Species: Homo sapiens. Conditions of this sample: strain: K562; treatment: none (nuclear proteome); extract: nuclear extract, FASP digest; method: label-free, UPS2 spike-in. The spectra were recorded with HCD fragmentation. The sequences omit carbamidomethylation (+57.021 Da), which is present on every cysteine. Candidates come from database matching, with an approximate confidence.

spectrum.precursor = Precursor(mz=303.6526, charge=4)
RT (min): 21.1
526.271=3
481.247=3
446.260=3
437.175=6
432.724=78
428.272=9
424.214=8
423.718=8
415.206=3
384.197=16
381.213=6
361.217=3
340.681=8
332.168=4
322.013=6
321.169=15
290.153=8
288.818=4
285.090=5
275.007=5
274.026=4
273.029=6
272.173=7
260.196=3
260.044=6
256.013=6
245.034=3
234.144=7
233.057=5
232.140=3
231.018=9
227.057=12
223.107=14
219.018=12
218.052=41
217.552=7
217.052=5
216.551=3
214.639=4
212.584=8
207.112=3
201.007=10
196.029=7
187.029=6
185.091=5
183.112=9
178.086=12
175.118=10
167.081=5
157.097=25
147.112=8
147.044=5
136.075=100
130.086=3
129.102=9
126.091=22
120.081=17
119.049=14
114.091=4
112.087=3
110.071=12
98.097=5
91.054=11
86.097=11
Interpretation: YSPPSHDRPR
How sure: 0.99
Also possible: nothing close
Mods: none; Calculated mass: 1210.5843 Da; Error: -2.5 ppm; Intensity explained: 51%; Bond coverage: 7 of 9
Assigned peaks: 136.075 = immonium Y | 432.724 = y7++ | 157.097 = internal SP-CO | 384.197 = y6++ | 321.169 = y8+++ | 223.107 = a2 | 110.071 = immonium H | 175.118 = y1 | 428.272 = y3 | 424.214 = y7-NH3++ | 340.681 = y5++ | 423.718 = y7-H2O++ | 272.173 = y2 | 437.175 = internal PSHD | 167.081 = internal SP-H2O | 185.091 = internal SP | 288.818 = y7+++ | 214.639 = y3++ | 332.168 = y5-NH3++ | 481.247 = y8++ | 526.271 = y4-NH3 | 112.087 = immonium R-NH3